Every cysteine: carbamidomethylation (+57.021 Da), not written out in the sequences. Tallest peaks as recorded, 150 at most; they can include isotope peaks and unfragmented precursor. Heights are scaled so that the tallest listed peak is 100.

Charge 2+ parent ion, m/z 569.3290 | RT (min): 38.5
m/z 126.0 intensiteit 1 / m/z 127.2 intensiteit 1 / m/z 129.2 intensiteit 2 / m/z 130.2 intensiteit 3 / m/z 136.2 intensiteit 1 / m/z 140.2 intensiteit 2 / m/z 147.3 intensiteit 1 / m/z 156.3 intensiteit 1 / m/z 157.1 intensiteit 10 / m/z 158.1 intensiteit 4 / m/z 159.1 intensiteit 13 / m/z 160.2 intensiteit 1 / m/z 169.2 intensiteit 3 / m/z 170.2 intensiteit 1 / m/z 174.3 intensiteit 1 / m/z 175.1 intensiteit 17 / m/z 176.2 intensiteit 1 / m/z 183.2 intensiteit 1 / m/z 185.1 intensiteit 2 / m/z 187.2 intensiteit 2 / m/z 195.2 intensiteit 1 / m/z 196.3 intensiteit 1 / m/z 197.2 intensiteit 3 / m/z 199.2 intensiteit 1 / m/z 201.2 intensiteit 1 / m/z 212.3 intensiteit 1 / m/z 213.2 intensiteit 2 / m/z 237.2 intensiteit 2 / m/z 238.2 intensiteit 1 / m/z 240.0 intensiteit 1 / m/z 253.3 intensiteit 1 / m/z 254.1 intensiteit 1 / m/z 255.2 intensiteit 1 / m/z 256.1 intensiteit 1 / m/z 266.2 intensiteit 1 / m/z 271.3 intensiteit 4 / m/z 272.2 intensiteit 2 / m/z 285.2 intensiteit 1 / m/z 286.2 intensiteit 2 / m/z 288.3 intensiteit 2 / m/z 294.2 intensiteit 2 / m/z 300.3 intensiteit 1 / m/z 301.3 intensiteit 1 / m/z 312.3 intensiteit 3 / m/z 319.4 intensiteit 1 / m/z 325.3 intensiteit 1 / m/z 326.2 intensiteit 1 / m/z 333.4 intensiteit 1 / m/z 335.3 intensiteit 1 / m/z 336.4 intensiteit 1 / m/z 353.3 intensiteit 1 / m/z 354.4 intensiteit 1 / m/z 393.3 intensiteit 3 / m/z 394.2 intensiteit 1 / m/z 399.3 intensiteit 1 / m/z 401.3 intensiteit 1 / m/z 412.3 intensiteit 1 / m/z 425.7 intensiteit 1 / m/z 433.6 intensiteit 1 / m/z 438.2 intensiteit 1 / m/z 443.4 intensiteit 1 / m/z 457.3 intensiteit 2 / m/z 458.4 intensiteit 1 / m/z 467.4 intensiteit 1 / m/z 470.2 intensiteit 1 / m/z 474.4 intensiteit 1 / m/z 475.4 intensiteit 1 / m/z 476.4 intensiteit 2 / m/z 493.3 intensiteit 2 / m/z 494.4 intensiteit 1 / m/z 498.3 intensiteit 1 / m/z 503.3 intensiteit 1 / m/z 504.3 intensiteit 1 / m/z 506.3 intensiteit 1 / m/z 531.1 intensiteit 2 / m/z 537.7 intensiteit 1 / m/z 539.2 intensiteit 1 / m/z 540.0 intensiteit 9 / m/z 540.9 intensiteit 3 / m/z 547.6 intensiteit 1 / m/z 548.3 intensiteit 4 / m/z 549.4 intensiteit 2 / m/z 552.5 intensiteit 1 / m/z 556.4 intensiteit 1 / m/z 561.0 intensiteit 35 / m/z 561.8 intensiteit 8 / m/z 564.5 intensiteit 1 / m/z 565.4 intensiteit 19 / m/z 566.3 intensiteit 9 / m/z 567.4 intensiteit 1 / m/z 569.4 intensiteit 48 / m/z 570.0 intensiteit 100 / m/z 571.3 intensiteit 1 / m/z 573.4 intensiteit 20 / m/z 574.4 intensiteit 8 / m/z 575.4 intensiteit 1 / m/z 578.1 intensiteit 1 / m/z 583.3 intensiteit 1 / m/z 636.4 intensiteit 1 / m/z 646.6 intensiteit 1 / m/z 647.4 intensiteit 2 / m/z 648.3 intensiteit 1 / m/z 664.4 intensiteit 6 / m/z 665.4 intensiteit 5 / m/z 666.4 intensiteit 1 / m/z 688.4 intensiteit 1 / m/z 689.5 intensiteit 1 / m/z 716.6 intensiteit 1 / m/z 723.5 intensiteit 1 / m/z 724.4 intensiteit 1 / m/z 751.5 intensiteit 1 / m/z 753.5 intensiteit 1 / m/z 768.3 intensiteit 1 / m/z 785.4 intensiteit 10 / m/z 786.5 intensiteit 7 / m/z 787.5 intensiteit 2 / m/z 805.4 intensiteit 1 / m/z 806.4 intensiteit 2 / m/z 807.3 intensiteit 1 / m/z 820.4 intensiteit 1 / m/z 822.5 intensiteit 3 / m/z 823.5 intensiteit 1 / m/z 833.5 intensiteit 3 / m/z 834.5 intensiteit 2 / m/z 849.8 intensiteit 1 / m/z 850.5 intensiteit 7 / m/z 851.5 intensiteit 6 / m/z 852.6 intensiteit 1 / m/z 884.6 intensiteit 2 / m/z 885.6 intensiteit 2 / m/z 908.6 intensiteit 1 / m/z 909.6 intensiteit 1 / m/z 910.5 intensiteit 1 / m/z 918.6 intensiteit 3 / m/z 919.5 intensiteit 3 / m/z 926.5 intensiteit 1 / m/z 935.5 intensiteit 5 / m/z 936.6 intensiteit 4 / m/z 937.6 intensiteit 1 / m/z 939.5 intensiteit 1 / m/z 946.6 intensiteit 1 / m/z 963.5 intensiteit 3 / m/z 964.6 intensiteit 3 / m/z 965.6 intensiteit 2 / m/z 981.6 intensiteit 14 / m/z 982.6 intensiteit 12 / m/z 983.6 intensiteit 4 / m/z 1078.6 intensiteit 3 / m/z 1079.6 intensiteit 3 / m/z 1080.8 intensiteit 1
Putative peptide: RPVPDVWLR, confident, 99%
Modified residues: none; Calculated mass: 1136.6455 Da; Cleavages seen: 8 of 8; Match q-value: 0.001; Residues whose order the peaks leave open: none
Peak assignments:
| m/z | ion |
|---|---|
| 157.1 | y1-H2O |
| 159.1 | immonium W |
| 175.1 | y1 |
| 237.2 | b2-NH3 |
| 271.3 | y2-NH3 |
| 288.3 | y2 |
| 325.3 | a3 |
| 335.3 | b3-H2O |
| 353.3 | b3 |
| 457.3 | y3-NH3 |
| 474.4 | y3 |
| 548.3 | b5-NH3 |
| 549.4 | b5-NH3 13C |
| 565.4 | b5 |
| 566.3 | b5 13C |
| 573.4 | y4 |
| 574.4 | y4 13C |
| 647.4 | b6-NH3 |
| 648.3 | b6-NH3 13C |
| 664.4 | b6 |
| 688.4 | y5 |
| 785.4 | y6 |
| 822.5 | a7 |
| 833.5 | b7-NH3 |
| 850.5 | b7 |
| 884.6 | y7 |
| 935.5 | a8 |
| 963.5 | b8 |
| 964.6 | y8-NH3 |
| 965.6 | y8-NH3 13C |
| 981.6 | y8 |

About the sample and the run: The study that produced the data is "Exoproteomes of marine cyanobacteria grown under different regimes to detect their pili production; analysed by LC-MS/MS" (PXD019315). Species sampled: Synechococcus sp. The protease used was trypsin. Instrument = Orbitrap Fusion; fragmentation = HCD. MS2 resolution: low (0.5 m/z tolerance).